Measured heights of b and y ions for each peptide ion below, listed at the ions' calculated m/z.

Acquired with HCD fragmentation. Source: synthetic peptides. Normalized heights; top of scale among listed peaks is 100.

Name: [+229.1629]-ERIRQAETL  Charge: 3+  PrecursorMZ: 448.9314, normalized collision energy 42
132.102	100	y1
233.150	45	y2
258.161	40	b2^2
314.703	6	b3^2
359.213	23	b1
392.753	85	b4^2
456.782	23	b5^2
492.301	28	b6^2
493.791	9	y8^2
556.822	30	b7^2
628.398	6	b3
717.389	4	y6
830.473	4	y7

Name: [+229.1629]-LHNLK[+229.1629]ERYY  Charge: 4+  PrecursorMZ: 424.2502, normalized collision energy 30
182.081	10	y1
240.660	78	b2^2
297.682	81	b3^2
343.254	100	b1
345.145	5	y2
354.224	8	b4^2
355.571	15	b5^3
398.585	4	b6^3
450.619	7	b7^3
451.249	7	y8^3
480.313	47	b2
494.277	78	y5^2
501.246	8	y3
504.973	1	b8^3
550.819	53	y6^2
594.356	9	b3
597.374	1	b6^2
607.840	85	y7^2
630.288	14	y4
676.370	2	y8^2

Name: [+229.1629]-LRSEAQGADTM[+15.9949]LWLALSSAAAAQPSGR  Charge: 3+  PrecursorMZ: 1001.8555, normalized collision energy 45
175.119	13	y1
232.140	3	y2
319.172	1	y3
343.254	5	b1
358.219	4	b4^2
393.737	2	b5^2
416.225	21	y4
457.766	7	b6^2
486.277	10	b7^2
499.355	3	b2
521.796	10	b8^2
544.284	4	y5
579.309	100	b9^2
586.387	1	b3
615.321	8	y6
629.833	40	b10^2
686.358	9	y7
703.351	21	b11^2
715.430	7	b4
757.395	10	y8
759.893	5	b12^2
786.467	5	b5
799.936	1	y16^2
828.432	7	y9
914.526	5	b6
915.464	12	y10
971.547	5	b7
1002.496	22	y11
1042.584	5	b8
1115.580	13	y12
1157.611	36	b9
1159.604	3	b20^2
1186.617	18	y13
1230.641	3	b22^2
1258.659	6	b10
1299.702	9	y14
1405.694	1	b11
1485.781	3	y15

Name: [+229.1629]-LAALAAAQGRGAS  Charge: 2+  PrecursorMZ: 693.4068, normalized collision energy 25
343.254	100	b1
390.210	4	y4
414.291	56	b2
447.231	12	y5
485.328	49	b3
575.290	7	y6
576.856	87	b10^2
598.413	50	b4
605.367	12	b11^2
640.885	86	b12^2
646.327	21	y7
669.450	41	b5
717.364	32	y8
740.487	28	b6
788.401	38	y9
811.524	18	b7
901.485	22	y10
939.582	12	b8
972.522	27	y11
1043.559	45	y12

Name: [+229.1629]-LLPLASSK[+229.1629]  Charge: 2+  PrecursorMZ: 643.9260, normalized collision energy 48
343.254	100	b1
376.276	14	y1
456.338	27	b2
463.308	12	y2
550.340	13	y3
553.391	2	b3
621.377	13	y4
666.475	3	b4
734.461	4	y5
737.512	1	b5
831.514	12	y6
944.598	2	y7

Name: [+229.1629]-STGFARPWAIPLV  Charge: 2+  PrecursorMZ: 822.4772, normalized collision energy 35
231.170	23	y2
317.202	16	b1
328.223	65	y3
418.250	6	b2
425.243	13	b6^2
441.307	6	y4
475.271	7	b3
566.809	12	b8^2
602.327	73	b9^2
622.340	15	b4
658.869	100	b10^2
693.377	12	b5
707.396	35	b11^2
763.938	46	b12^2
849.478	9	b6
1203.647	18	b9
1226.704	11	y11
1316.731	43	b10
1327.752	14	y12

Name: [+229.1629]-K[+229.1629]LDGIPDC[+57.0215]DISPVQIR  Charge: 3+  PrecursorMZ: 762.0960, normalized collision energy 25
408.273	71	b3^2
436.784	14	b4^2
493.326	100	b5^2
599.366	43	b7^2
612.383	14	y5
650.322	43	y11^2
699.415	29	y6
736.895	43	b9^2
793.437	14	b10^2
812.499	14	y7
985.645	29	b5
1299.636	29	y11

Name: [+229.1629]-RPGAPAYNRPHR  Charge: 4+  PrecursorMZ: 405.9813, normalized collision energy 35
175.119	100	y1
193.639	16	b1^2
205.119	8	y3^2
270.676	4	b3^2
306.195	23	b4^2
312.178	11	y2
337.514	14	y8^3
354.721	10	b5^2
386.271	7	b1
390.240	61	b6^2
404.898	18	b9^3
409.231	62	y3
412.551	5	y11^3
421.723	6	y6^2
437.249	10	b10^3
457.241	26	y7^2
471.772	29	b7^2
482.935	45	b11^3
505.768	73	y8^2
528.793	16	b8^2
569.797	12	y10^2
618.323	22	y11^2

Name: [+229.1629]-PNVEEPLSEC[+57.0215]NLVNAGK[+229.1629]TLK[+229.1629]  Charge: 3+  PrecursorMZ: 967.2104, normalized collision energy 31
376.276	50	y1
595.387	50	y7^2
798.419	100	b5
946.537	50	y13^2
1051.606	100	y15^2
1180.648	50	y17^2
1189.767	100	y7

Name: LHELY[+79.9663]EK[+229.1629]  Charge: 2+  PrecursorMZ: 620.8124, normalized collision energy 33
251.150	100	b2
376.276	19	y1
380.193	51	b3
431.220	1	y4^2
493.277	9	b4
495.741	2	y5^2
505.318	15	y2
564.270	96	y6^2
736.307	5	b5
748.348	26	y3
861.432	37	y4
865.349	2	b6
990.475	13	y5

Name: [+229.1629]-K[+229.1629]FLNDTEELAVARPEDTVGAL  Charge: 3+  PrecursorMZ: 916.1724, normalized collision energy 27
132.102	30	y1
203.139	22	y2
260.160	15	y3
294.218	2	b1^2
359.229	7	y4
367.752	4	b2^2
424.294	11	b3^2
460.277	2	y5
481.315	9	b4^2
538.829	100	b5^2
587.428	2	b1
589.353	17	b6^2
653.874	39	b7^2
718.395	96	b8^2
774.937	85	b9^2
801.399	20	y8
810.456	91	b10^2
859.990	43	b11^2
895.509	24	b12^2
957.500	15	y9
973.559	43	b13^2
1028.537	28	y10
1076.651	4	b5
1086.607	7	b15^2
1127.605	24	y11
1144.120	15	b16^2
1194.644	22	b17^2
1198.643	28	y12
1244.178	30	b18^2
1272.689	24	b19^2
1308.208	9	b20^2
1311.727	11	y13
1435.783	2	b8
1440.769	7	y14
1670.859	4	y16